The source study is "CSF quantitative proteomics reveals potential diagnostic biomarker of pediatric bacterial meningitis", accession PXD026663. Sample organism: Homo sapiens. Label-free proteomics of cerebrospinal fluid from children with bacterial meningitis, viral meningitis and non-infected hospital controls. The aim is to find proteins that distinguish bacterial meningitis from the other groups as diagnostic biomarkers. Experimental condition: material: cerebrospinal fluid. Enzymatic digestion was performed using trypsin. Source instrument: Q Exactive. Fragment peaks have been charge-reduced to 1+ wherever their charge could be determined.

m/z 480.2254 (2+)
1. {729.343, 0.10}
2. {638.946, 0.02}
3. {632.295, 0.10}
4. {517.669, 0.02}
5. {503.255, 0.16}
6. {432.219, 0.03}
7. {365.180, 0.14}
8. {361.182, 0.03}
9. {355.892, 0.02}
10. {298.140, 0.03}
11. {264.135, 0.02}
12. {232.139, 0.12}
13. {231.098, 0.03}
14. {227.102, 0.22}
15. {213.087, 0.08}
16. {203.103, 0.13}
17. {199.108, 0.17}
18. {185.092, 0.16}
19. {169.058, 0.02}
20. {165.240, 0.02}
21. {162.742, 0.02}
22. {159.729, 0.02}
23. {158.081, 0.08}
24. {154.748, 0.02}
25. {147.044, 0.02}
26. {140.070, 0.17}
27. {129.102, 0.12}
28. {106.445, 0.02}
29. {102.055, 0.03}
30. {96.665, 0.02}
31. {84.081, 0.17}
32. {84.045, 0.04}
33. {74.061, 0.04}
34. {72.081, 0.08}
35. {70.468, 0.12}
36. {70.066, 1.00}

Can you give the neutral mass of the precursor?
958.436 Da, from (m/z − 1.00728) × 2.

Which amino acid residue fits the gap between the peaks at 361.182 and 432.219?
The gap amounts to 71.037; the matching residue is alanine (A) at residue mass 71.037.

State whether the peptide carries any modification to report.
No modifications to list.

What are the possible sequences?
ETPEAAEGR
Confidence in the match: high

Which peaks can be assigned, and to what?
imm P = 70.066, imm T = 74.061, imm E-18 = 84.045, a1 = 102.055, TP internal = 199.108, a2 = 203.103, b2-18 = 213.087, PE internal = 227.102, b2 = 231.098, y2 = 232.139, PEA internal = 298.140, y3 = 361.182, y7^2+ = 365.180, y4 = 432.219, y5 = 503.255, y6 = 632.295, y7 = 729.343

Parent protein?
Putative transmembrane protein INAFM1 (INAFM1, C9JVW0), residues 131 to 139.

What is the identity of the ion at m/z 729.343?
The peak at m/z 729.343 is assigned to y7, which represents the last 7 residues (PEAAEGR), charge 1+.